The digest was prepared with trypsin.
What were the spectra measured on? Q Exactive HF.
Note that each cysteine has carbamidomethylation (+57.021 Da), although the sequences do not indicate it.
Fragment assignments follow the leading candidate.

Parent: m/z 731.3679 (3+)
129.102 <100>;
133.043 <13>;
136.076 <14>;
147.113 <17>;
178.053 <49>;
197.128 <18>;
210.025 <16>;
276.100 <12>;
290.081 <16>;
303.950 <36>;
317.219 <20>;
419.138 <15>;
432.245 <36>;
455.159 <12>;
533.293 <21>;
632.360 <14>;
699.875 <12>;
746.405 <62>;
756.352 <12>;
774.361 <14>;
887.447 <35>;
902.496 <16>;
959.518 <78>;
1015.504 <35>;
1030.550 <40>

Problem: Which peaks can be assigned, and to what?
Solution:
y1-H2O	129.102
y1	147.113
internal AGM[Oxidation]	276.100
y3	317.219
y4	432.245
y5	533.293
y6	632.360
y7	746.405
b7-H2O	756.352
b7	774.361
b8	887.447
y9	902.496
y10	959.518
b10	1015.504
y11	1030.550

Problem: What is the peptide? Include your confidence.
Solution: TKSNDDLLAGM[Oxidation]AGGVNVTN[Deamidated]GIK, confident